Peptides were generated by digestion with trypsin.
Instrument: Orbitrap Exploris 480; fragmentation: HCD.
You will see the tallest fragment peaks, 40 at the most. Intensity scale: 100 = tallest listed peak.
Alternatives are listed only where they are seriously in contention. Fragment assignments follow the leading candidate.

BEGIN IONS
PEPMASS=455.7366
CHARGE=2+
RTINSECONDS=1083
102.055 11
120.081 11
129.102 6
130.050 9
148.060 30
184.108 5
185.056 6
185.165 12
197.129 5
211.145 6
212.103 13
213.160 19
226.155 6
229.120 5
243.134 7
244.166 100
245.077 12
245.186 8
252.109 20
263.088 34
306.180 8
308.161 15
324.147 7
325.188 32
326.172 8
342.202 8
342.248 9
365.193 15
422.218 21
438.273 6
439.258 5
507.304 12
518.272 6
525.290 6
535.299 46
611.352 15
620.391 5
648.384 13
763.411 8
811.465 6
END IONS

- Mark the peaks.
  y1 +E: 148.06
y2 +D: 263.09
b2 +NH: 252.11
b3 +L: 365.19
b4 +G: 422.22
b5 +L: 535.30
b6 +I: 648.38
b7 +D: 763.41
y1-H2O: 130.05
y2-H2O: 245.08
b5-NH3: 518.27
a5: 507.30
a6: 620.39
int(LID): 342.20
immonium E: 102.06

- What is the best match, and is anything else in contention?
  NHLGLIDE [99%]

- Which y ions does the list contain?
  y1 and y2.

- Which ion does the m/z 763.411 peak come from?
  m/z 763.411 is labelled b7, which refers to the first 7 residues (NHLGLID), charge 1+.

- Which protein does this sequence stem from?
  Adenylylsulfate reductase subunit A (SAMN02745218_02689, A0A1M5D0T3, Desulfofundulus australicus), residues 303 to 310; it is shared, with other genes numbering 3.